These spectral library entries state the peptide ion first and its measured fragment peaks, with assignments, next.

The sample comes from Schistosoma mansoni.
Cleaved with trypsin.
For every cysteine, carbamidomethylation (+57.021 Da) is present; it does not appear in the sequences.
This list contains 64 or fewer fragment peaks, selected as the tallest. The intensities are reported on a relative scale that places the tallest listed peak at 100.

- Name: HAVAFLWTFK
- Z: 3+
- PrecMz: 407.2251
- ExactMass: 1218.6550
86.097 [100%] [imm L/I]
110.071 [24%] [imm H]
120.081 [60%] [imm F]
123.116 [4%]
129.052 [12%]
129.102 [26%] [y1-18]
130.065 [18%]
130.086 [11%] [y1-17]
130.159 [5%]
132.081 [4%]
136.076 [10%]
139.112 [20%]
141.102 [10%]
143.118 [2%]
144.080 [4%]
147.113 [20%] [y1]
149.023 [15%]
159.092 [24%] [imm W]
166.086 [18%]
169.098 [3%]
170.060 [6%]
173.128 [5%]
175.119 [16%]
181.108 [9%] [a2]
185.165 [10%]
187.086 [4%]
199.181 [4%]
201.123 [4%]
202.107 [4%]
206.063 [8%]
209.103 [23%] [b2]
219.965 [7%]
221.128 [11%]
223.089 [2%]
237.976 [7%]
252.068 [5%]
253.096 [3%]
256.129 [2%]
269.095 [5%]
270.122 [5%] [internal WT-18]
272.174 [4%]
276.029 [3%]
276.170 [2%] [y2-18]
285.180 [3%]
288.135 [2%] [internal WT]
288.202 [4%]
290.161 [12%] [b3-18]
294.181 [16%] [y2]
301.140 [15%]
308.171 [13%] [b3]
319.160 [3%]
356.172 [5%]
379.208 [25%] [b4]
395.228 [11%] [y3]
401.288 [5%]
416.260 [4%]
427.206 [5%]
498.281 [8%] [a5]
516.314 [8%]
526.277 [11%] [b5]
529.344 [2%]
581.308 [9%] [y4]
616.376 [5%]
702.392 [7%]
ID confidence: 99%